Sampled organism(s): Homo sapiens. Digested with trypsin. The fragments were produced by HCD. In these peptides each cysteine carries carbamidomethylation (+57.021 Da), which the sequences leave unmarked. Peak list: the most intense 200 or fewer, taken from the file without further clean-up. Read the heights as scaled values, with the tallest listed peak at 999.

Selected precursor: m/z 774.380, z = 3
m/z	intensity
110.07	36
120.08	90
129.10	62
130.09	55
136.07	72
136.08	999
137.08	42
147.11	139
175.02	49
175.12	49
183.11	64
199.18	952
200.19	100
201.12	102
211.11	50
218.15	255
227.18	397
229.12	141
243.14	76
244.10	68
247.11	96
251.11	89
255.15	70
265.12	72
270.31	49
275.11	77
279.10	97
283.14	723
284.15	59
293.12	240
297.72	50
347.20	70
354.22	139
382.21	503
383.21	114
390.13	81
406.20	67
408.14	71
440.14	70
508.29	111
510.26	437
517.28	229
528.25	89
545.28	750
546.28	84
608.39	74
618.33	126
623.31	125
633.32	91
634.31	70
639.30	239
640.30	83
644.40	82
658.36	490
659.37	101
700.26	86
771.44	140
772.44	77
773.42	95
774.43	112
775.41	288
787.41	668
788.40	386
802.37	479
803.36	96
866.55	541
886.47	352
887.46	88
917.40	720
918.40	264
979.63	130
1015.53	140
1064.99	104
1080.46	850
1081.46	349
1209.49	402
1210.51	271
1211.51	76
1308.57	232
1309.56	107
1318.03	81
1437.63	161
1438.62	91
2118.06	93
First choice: IIPGQVYIEVEYDYEYEAK
Chance of being right: 90%
Theoretical neutral mass: 2320.1151 Da
Backbone bonds with an ion: 14 of 18
From protein: Rho GTPase-activating protein 12 (ARHGAP12, Q8IWW6)
Residues: 10-28
Organism: Homo sapiens
Interpreted peaks: y1 (147.11), y2 (218.15), y3 (347.20), y4 (510.26), y5 (639.30), y6 (802.37), y7 (917.40), y8 (1080.46), y9 (1209.49), y10 (1308.57), y11 (1437.63), b2 (227.18), b6 (608.39), b7 (771.44), y1-18 (129.10), y1-17 (130.09), y2-17 (201.12), a2 (199.18), int EV-18 (211.11), int EV (229.12), int IE (243.14), int YD-28 (251.11), int EY-28 (265.12), int EY-18 (275.11), int YD (279.10), int PGQ (283.14), int EY (293.12), int PGQV (382.21), int EYD-18 (390.13), int YIE (406.20), int EYD (408.14), int PGQVY (545.28), int PGQVYI (658.36), imm Y (136.08), imm Y M+1 (137.08), a2 M+1 (200.19), int PGQ M+1 (284.15), int PGQV M+1 (383.21), int PGQVY M+1 (546.28), y5 M+1 (640.30), int PGQVYI M+1 (659.37), b7 M+1 (772.44), y6 M+1 (803.36), y7 M+1 (918.40), y8 M+1 (1081.46), y10 M+1 (1309.56)